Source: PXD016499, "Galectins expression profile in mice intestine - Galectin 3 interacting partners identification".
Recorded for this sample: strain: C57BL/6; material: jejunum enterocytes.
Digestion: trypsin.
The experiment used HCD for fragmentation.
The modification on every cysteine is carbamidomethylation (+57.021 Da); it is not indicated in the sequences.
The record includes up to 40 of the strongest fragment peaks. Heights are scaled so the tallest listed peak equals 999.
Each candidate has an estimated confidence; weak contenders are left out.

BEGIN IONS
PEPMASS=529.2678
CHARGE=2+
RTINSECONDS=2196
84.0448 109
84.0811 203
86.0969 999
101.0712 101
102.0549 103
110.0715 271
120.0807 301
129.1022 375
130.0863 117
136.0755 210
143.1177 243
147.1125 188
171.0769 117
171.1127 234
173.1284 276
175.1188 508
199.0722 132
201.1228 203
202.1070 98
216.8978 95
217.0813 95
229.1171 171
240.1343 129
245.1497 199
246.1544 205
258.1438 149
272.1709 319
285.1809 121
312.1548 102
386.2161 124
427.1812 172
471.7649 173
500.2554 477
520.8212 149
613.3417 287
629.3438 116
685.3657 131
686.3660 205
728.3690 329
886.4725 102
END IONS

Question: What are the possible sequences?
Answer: ESLDINNPR (confidence 99%)

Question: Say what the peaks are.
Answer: [(84.0448, "E-H2O immonium"), (86.0969, "L/I immonium"), (102.0549, "a1"), (173.1284, "internal SL-CO"), (175.1188, "y1"), (199.0722, "b2-H2O"), (201.1228, "internal SL"), (217.0813, "b2"), (229.1171, "internal LD"), (272.1709, "y2"), (312.1548, "b3-H2O"), (386.2161, "y3"), (427.1812, "b4-H2O"), (500.2554, "y4"), (613.3417, "y5"), (728.3690, "y6")]

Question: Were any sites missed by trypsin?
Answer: Zero.

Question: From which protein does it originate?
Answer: unspecific monooxygenase (Cyp2c65, Q148B1), residues 253 to 261 (other genes whose proteins hold it: 1).

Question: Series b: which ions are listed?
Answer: b2.

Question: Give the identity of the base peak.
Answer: m/z 86.0969 is due to L/I immonium, that is, the immonium ion of leucine or isoleucine.